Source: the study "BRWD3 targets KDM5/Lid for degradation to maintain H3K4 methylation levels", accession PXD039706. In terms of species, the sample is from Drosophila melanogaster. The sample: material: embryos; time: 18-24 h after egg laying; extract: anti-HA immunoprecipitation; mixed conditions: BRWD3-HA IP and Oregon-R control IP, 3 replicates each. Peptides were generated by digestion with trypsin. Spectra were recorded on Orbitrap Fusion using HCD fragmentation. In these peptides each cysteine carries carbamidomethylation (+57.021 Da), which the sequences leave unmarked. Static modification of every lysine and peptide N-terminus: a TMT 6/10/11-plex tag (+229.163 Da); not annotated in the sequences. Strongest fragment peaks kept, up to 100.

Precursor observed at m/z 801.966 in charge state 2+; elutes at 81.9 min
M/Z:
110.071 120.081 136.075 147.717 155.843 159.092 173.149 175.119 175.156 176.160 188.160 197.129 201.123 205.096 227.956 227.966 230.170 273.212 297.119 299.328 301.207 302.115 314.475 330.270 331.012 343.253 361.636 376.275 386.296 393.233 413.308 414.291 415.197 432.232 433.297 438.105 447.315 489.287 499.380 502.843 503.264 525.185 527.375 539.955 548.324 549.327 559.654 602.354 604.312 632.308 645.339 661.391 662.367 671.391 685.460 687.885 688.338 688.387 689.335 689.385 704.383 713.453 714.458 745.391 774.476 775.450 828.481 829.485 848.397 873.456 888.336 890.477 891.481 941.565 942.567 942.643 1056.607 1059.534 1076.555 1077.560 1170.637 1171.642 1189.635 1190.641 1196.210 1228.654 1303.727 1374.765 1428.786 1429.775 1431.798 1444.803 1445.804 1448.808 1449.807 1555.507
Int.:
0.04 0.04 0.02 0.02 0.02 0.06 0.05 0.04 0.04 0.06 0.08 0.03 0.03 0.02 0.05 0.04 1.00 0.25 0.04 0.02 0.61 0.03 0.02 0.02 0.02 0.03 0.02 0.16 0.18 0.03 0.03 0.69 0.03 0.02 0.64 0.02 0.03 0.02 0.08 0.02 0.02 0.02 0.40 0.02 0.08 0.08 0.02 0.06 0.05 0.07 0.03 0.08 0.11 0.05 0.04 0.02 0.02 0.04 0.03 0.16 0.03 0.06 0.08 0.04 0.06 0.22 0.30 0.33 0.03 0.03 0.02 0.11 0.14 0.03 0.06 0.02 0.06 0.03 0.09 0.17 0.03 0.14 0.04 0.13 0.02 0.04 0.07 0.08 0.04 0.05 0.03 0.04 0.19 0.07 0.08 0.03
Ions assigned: 376.275: y(1) +K, 433.297: y(2) +G, 548.324: y(3) +D, 662.367: y(4) +N, 775.450: y(5) +L, 890.477: y(6) +D, 1076.555: y(7) +W, 1189.635: y(8) +L, 301.207: b(1) +A, 414.291: b(2) +L, 527.375: b(3) +L, 713.453: b(4) +W, 828.481: b(5) +D, 941.565: b(6) +L, 1170.637: b(8) +ND, 645.339: y(4)-NH3, 873.456: y(6)-NH3, 1059.534: y(7)-NH3, 273.212: a(1), 386.296: a(2), 499.380: a(3), 685.460: a(4), 302.115: internal-WD, 415.197: internal-LWD, 159.092: imm W, 230.170: tag ion
Suggested sequence: ALLWDLNDGK
Estimated probability: 0.99
Modifications: only the fixed ones | Monoisotopic mass: 1601.9183 Da | Explained intensity: 59% | Backbone bonds with an ion: 9 of 9 | Source protein: Small ribosomal subunit protein RACK1 (Rack1, O18640) | Taxon: Drosophila melanogaster | Observed mass: 1601.917 Da